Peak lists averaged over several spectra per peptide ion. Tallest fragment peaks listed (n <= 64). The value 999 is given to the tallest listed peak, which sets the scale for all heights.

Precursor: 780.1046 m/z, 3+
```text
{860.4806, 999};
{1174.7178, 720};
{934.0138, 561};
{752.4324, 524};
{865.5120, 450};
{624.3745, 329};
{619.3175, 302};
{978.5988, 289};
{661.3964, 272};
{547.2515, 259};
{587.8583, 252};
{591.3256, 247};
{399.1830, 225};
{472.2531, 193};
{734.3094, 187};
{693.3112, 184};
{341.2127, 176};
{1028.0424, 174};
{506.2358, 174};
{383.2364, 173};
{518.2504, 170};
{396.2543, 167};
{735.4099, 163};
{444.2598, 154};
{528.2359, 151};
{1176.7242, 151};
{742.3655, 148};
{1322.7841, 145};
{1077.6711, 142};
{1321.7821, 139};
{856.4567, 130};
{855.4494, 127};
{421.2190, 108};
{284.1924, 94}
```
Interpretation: GLLGMFPDSVFPVLLQAAVHVK
Probability correct: 0.99
Theoretical neutral mass: 2337.2919 Da
Matched intensity: 77%
Bond coverage: 12 of 21
Order not fixed by the main ion series: G1-L3, P7-V10, A17-V19, H20-K22
Peaks accounted for: b3 284.1924 | b4 341.2127 | y3 383.2364 | internal PDSV 399.1830 | a5 444.2598 | b5 472.2531 | y11²⁺ 587.8583 | a6 591.3256 | b6 619.3175 | y6 624.3745 | y12²⁺ 661.3964 | y7-NH3 735.4099 | y7 752.4324 | y16²⁺ 860.4806 | y8 865.5120 | y17²⁺ 934.0138 | y9 978.5988 | y19²⁺ 1028.0424 | y10 1077.6711 | y11 1174.7178 | y12 1321.7821 | y12 M+1 1322.7841

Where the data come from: Source species: Zea mays. Precursors were fragmented using CID.